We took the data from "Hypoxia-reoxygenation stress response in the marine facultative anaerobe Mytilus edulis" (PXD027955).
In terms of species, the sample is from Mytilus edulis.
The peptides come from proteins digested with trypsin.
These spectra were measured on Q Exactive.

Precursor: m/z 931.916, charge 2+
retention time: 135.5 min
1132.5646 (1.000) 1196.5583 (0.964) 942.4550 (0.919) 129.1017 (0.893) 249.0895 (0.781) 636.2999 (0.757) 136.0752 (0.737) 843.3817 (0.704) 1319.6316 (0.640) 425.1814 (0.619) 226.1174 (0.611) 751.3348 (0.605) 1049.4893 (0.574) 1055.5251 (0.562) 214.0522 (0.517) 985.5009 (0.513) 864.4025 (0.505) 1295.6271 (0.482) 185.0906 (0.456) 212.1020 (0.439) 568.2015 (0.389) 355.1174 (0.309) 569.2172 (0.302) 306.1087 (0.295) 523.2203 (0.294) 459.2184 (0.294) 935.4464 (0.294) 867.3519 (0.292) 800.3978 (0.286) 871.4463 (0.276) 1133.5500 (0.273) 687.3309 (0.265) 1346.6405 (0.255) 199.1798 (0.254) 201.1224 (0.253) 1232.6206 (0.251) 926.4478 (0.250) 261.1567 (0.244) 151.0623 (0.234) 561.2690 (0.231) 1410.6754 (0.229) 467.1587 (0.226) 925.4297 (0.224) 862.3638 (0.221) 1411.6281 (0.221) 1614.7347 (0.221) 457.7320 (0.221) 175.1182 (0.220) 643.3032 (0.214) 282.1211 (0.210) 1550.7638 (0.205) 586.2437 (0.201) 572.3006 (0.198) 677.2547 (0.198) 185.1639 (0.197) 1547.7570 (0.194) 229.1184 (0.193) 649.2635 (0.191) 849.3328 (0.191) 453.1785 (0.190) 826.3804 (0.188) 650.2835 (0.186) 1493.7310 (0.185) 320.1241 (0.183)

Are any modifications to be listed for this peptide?
Yes, the peptide is modified: oxidation on M2 and oxidation on M13.

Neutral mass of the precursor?
Taking the proton mass 1.00728 off the m/z and then multiplying by 2 gives 1861.817 Da.

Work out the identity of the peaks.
[(261.1567, "y2"), (523.2203, "y4"), (636.2999, "y5"), (751.3348, "y6"), (864.4025, "y7"), (935.4464, "y8"), (1049.4893, "y9"), (1196.5583, "y10"), (1295.6271, "y11"), (1410.6754, "y12"), (1614.7347, "y14"), (249.0895, "b2"), (306.1087, "b3"), (453.1785, "b4"), (568.2015, "b5"), (129.1017, "y1-H2O"), (572.3006, "y5-CH4SO"), (687.3309, "y6-CH4SO"), (871.4463, "y8-CH4SO"), (459.2184, "y8-H2O(2+)"), (1132.5646, "y10-CH4SO"), (1493.7310, "y13-CH4SO"), (185.0906, "b2-CH4SO"), (649.2635, "b6-H2O"), (425.1814, "a4"), (320.1241, "int. GFD"), (467.1587, "int. M[+15.9949]GFD")]

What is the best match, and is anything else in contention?
TM[+15.9949]GFDVFNALDLM[+15.9949]DNK, very strong, 99%

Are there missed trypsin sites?
Count: 0.

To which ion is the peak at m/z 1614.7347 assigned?
The peak at m/z 1614.7347 is assigned to y14, which represents the last 14 residues (GFDVFNALDLMDNK), charge 1+.

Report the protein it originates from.
Glycylpeptide N-tetradecanoyltransferase (MEDL_43, A0A8S3PP09), residues 502 to 517.